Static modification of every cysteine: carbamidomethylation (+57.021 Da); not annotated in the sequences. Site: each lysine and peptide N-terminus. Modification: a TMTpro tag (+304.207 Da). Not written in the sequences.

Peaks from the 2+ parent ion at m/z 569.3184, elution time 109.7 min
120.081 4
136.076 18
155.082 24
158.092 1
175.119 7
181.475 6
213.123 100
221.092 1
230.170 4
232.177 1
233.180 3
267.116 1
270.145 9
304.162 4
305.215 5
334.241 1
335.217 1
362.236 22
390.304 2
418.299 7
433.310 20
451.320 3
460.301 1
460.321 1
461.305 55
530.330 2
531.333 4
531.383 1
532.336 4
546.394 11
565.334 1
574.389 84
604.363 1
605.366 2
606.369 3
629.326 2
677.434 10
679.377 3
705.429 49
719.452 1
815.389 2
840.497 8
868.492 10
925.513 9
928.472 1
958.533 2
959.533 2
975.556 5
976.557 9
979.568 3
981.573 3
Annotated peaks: 136.076 (imm(Y)), 155.082 (internal GP), 213.123 (y(2)), 221.092 (internal YG), 270.145 (y(3)), 305.215 (cleaved tag), 334.241 (a(1)), 362.236 (b(1)), 433.310 (a(2)), 461.305 (b(2)), 546.394 (a(3)), 574.389 (b(3)), 677.434 (a(4)), 705.429 (b(4)), 840.497 (a(5)), 868.492 (b(5)), 925.513 (b(6))
Matches: {"GVLMYGPP": "98%"}
Precursor mass error: -0.2 ppm
Intensity explained: 82%
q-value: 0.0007
Neutral mass: 1136.622 Da
Specificity: one end was not made by the enzyme

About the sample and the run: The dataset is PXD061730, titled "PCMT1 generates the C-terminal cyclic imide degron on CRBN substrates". Species listed for the study: Homo sapiens and Mus musculus. The sample: run type: fraction series; material: hippocampus; tmt channels: wild type and Crbn knockout mice (4 each); fraction: 7. For digestion, trypsin was used. Instrument and fragmentation method: Orbitrap Eclipse, HCD.